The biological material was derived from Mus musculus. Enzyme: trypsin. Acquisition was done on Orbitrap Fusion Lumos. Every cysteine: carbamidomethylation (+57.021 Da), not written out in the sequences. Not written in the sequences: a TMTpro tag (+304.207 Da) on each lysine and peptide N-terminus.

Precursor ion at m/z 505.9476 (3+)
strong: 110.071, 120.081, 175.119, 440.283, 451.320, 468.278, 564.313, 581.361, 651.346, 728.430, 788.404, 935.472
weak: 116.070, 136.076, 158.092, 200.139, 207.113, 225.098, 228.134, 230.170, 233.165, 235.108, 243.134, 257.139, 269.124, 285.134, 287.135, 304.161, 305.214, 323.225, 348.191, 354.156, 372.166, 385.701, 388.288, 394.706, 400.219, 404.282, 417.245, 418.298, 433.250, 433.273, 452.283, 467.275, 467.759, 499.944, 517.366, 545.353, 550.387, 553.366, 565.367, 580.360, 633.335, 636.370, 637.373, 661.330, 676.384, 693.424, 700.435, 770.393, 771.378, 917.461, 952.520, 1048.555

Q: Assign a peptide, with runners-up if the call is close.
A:
1. YIFHSFIER - 99%

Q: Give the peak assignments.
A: 110.071: imm(H), 120.081: imm(F), 136.076: imm(Y), 158.092: y1-NH3, 175.119: y1, 207.113: int SF-CO, 225.098: int HS, 235.108: int SF, 243.134: int IE, 257.139: int FH-CO, 285.134: int FH, 287.135: y2-NH3, 304.161: y2, 305.214: tag ion, 348.191: int SFI, 354.156: int FHS-H2O, 372.166: int FHS, 385.701: y6-H2O 2+, 394.706: y6 2+, 400.219: y3-NH3, 417.245: y3, 433.250: b4 2+, 440.283: a1, 467.759: b5-H2O 2+, 468.278: b1, 499.944: precursor-H2O 3+, 553.366: a2, 564.313: y4, 581.361: b2, 633.335: y5-H2O, 651.346: y5, 700.435: a3, 728.430: b3, 770.393: y6-H2O, 771.378: y6-NH3, 788.404: y6, 917.461: y7-H2O, 935.472: y7, 952.520: b5, 1048.555: y8

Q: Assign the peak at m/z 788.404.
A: The peak at m/z 788.404 belongs to y6, i.e. the last 6 residues (HSFIER), charge 1+.

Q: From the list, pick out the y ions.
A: y1, y2, y3, y4, y5, y6, y7 and y8.